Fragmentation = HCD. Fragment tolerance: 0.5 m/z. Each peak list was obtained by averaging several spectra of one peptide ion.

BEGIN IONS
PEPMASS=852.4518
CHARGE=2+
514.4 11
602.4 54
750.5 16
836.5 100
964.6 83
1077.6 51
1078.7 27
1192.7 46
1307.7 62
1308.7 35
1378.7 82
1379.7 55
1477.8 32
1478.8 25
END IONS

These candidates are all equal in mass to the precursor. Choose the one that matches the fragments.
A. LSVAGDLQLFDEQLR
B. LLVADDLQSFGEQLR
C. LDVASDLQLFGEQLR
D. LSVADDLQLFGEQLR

B
Matched ions (b and y): 0 for A, 8 for B, 1 for C and 1 for D.

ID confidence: 0.99
What each peak is: {"y5": 602.4, "y7": 836.5, "y8": 964.6, "y9": 1077.6, "y10": 1192.7, "y11": 1307.7, "y12": 1378.7, "y13": 1477.8, "y9 isotope": 1078.7, "y11 isotope": 1308.7, "y12 isotope": 1379.7, "y13 isotope": 1478.8}